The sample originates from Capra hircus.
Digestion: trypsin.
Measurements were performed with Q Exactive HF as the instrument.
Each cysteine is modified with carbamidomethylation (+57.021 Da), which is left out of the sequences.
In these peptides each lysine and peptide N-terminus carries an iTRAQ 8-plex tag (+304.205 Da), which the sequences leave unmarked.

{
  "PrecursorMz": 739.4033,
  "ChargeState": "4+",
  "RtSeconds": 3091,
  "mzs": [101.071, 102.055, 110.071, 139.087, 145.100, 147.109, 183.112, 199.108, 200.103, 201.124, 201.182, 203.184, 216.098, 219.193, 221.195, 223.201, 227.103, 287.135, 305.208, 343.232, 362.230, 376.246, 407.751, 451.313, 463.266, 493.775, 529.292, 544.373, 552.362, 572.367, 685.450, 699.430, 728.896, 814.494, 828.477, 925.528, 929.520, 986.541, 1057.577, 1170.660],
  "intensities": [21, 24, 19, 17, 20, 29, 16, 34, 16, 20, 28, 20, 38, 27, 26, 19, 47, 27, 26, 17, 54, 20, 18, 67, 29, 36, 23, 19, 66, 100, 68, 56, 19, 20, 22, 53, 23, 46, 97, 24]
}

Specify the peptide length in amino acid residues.
Residues: 24.

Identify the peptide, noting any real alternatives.
1. GPLLEDGALSQAVTAGASSPEFTK: 99%

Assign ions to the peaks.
{"y1": 451.31, "y2": 552.36, "y3": 699.43, "y4": 828.48, "y5": 925.53, "y5 2+": 463.27, "b1": 362.23, "b3": 572.37, "b4": 685.45, "b5": 814.49, "b6": 929.52, "b7": 986.54, "b8": 1057.58, "b9": 1170.66, "a3": 544.37, "int(LS-H2O)": 183.11, "int(PE-CO)": 199.11, "int(QA)": 200.10, "int(LS)": 201.12, "int(SQ)": 216.10, "int(PE)": 227.10, "int(SQA)": 287.14, "Q immonium": 101.07, "E immonium": 102.06}

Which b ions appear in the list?
b1, b3, b4, b5, b6, b7, b8 and b9.

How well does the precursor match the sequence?
Error in ppm: -0.6 (calculated m/z 739.4037).